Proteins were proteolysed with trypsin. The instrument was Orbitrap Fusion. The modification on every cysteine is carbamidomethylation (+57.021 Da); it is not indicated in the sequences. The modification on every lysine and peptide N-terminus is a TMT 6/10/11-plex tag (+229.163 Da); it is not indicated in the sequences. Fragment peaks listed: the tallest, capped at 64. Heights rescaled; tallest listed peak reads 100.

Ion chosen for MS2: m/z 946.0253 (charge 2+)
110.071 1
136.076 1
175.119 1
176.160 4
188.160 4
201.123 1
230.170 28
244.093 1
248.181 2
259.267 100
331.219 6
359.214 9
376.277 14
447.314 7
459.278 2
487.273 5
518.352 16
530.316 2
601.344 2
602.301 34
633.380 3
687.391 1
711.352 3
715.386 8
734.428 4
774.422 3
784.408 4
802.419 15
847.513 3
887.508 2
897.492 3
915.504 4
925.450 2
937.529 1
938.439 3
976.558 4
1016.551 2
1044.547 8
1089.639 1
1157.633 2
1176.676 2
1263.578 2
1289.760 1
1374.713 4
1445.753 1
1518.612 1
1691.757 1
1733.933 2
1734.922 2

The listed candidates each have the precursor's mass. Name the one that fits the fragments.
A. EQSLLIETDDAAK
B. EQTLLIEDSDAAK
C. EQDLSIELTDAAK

The answer is C. The b and y ion matches total 7 for A, 6 for B and 18 for C.

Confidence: secure, 99%
Fragment matches: 201.12: internal-LS, 230.17: whole tag, 244.09: internal-QD, 331.22: a1, 359.21: b1, 376.28: y1, 447.31: y2, 459.28: a2, 487.27: b2, 518.35: y3, 602.30: b3, 633.38: y4, 687.39: a4, 715.39: b4, 734.43: y5, 774.42: a5, 784.41: b5-H2O, 802.42: b5, 847.51: y6, 887.51: a6, 897.49: b6-H2O, 915.50: b6, 976.56: y7, 1016.55: a7, 1044.55: b7, 1089.64: y8, 1157.63: b8, 1176.68: y9, 1289.76: y10